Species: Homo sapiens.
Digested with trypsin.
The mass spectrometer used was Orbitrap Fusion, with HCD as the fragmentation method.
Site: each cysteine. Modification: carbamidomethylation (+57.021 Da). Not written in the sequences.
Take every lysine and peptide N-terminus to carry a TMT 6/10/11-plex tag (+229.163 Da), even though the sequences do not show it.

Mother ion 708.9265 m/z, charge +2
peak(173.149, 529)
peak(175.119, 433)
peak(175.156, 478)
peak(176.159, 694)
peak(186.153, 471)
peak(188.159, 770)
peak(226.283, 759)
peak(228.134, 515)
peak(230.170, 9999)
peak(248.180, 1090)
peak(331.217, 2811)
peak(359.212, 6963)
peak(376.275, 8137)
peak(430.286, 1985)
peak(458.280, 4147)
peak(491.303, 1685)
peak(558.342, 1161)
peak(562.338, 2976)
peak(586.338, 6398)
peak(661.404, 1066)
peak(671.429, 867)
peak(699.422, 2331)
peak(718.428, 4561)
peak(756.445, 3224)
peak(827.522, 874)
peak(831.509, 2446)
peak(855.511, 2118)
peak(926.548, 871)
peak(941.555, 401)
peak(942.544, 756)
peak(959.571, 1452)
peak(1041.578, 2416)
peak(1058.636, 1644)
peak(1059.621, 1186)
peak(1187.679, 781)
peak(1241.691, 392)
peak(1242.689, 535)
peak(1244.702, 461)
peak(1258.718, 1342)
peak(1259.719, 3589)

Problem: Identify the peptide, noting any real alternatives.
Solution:
  EVQLGVADK	99%

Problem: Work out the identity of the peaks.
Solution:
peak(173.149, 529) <unassigned>
peak(175.119, 433) <unassigned>
peak(175.156, 478) <unassigned>
peak(176.159, 694) <unassigned>
peak(186.153, 471) <unassigned>
peak(188.159, 770) <unassigned>
peak(226.283, 759) <unassigned>
peak(228.134, 515) <internal VQ>
peak(230.170, 9999) <whole tag>
peak(248.180, 1090) <unassigned>
peak(331.217, 2811) <a1>
peak(359.212, 6963) <b1>
peak(376.275, 8137) <y1>
peak(430.286, 1985) <a2>
peak(458.280, 4147) <b2>
peak(491.303, 1685) <y2>
peak(558.342, 1161) <a3>
peak(562.338, 2976) <y3>
peak(586.338, 6398) <b3>
peak(661.404, 1066) <y4>
peak(671.429, 867) <a4>
peak(699.422, 2331) <b4>
peak(718.428, 4561) <y5>
peak(756.445, 3224) <b5>
peak(827.522, 874) <a6>
peak(831.509, 2446) <y6>
peak(855.511, 2118) <b6>
peak(926.548, 871) <b7>
peak(941.555, 401) <y7-H2O>
peak(942.544, 756) <y7-NH3>
peak(959.571, 1452) <y7>
peak(1041.578, 2416) <b8>
peak(1058.636, 1644) <y8>
peak(1059.621, 1186) <unassigned>
peak(1187.679, 781) <unassigned>
peak(1241.691, 392) <unassigned>
peak(1242.689, 535) <unassigned>
peak(1244.702, 461) <unassigned>
peak(1258.718, 1342) <unassigned>
peak(1259.719, 3589) <unassigned>

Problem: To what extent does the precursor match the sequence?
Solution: Computed m/z 708.9268, giving -0.4 ppm error.